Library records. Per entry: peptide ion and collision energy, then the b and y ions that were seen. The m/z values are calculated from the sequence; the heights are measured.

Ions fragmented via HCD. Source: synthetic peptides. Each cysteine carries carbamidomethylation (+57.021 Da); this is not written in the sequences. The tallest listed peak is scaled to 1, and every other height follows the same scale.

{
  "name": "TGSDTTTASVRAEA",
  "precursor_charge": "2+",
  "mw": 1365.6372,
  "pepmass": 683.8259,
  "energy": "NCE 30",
  "x": [804.4210,905.4687,703.3734,632.3362,1006.5164,361.1354,1121.5433,159.0764,462.1831,446.2358,545.3042,246.1084,1208.5753,639.3021],
  "intensity": [1.000,0.970,0.730,0.630,0.480,0.410,0.310,0.300,0.230,0.220,0.180,0.170,0.160,0.150],
  "ann": ["y8","y9","y7","y6","y10","b4","y11","b2","b5","y4","y5","b3","y12","b13++"]
}

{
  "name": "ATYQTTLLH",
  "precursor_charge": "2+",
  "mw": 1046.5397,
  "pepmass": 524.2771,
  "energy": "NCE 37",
  "x": [156.0768,269.1608,584.3402,173.0921,483.2926,382.2449,712.3988,875.4622],
  "intensity": [1.000,0.400,0.310,0.150,0.130,0.100,0.100,0.080],
  "ann": ["y1","y2","y5","b2","y4","y3","y6","y7"]
}

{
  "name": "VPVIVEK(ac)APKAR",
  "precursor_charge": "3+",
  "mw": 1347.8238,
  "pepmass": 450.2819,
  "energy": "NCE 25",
  "x": [527.3244,576.8586,625.3850,470.7823,197.1284,421.2481,356.7269,841.4890,940.5574,296.1969,542.3409,712.4464,236.1555,409.2809],
  "intensity": [1.000,0.844,0.593,0.500,0.375,0.125,0.094,0.094,0.094,0.062,0.062,0.062,0.031,0.031],
  "ann": ["y9++","y10++","y11++","y8++","b2","y7++","y6++","y7","y8","b3","y5","y6","y4++","b4"]
}

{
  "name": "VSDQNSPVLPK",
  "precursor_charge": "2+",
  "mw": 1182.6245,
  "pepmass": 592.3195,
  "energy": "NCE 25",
  "x": [244.1656,754.4457,997.5313,553.3708,640.4028,187.1077,940.4734,357.2496,1084.5634,499.2693,542.7853,882.5043,430.1932,441.7558,827.3893,302.1347,544.2361,631.2682,147.1128,728.3210],
  "intensity": [1.000,0.300,0.240,0.220,0.220,0.180,0.180,0.170,0.170,0.120,0.120,0.100,0.060,0.060,0.060,0.050,0.050,0.050,0.040,0.020],
  "ann": ["y2","y7","y9","y5","y6","b2","b9","y3","y10","y9++","y10++","y8","b4","y8++","b8","b3","b5","b6","y1","b7"]
}

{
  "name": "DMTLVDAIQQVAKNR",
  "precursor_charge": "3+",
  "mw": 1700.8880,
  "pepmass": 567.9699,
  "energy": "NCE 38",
  "x": [843.4796,488.2939,715.4210,247.0747,587.3624,571.8174,621.3517,1142.6277,348.1224,175.1190,417.2568,514.3040,956.5636,289.1619,1027.6007,478.7854,422.2434,1241.6960,677.8937,728.4175,358.2141,294.1848,244.6506],
  "intensity": [1.000,0.780,0.730,0.630,0.600,0.370,0.370,0.350,0.340,0.300,0.290,0.280,0.260,0.220,0.190,0.160,0.150,0.130,0.080,0.070,0.040,0.030,0.020],
  "ann": ["y7","y4","y6","b2","y5","y10++","y11++","y10","b3","y1","y3","y9++","y8","y2","y9","y8++","y7++","y11","y12++","y13++","y6++","y5++","y4++"]
}